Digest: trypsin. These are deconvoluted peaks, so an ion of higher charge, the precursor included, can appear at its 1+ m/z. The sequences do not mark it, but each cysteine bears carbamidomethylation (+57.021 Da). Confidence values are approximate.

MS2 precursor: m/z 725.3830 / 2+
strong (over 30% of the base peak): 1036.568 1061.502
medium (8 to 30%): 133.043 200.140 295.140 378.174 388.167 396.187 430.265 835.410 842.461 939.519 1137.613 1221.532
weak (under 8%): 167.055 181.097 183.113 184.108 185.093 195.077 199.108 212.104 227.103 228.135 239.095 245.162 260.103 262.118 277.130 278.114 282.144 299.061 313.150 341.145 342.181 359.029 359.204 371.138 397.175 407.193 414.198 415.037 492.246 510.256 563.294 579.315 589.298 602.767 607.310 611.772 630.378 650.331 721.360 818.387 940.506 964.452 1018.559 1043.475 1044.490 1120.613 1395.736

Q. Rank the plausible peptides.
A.
#1 NPTTPPPDSIPSVK | 0.99

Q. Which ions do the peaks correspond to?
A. a2 184.108 | b2-NH3 195.077 | b2 212.104 | b3-H2O 295.140 | b3 313.150 | b4-H2O 396.187 | b4-NH3 397.175 | int PPPD 407.193 | b4 414.198 | y4 430.265 | int PPDSI 510.256 | int PPPDSI 607.310 | y6 630.378 | y8 842.461 | y9 939.519 | y10-H2O 1018.559 | y10 1036.568 | y11 1137.613

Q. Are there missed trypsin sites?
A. Missed sites: 0.

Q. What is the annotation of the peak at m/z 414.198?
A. That's b4 at m/z 414.198, in other words the first 4 residues (NPTT), charge 1+.

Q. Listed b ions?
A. b2, b3 and b4.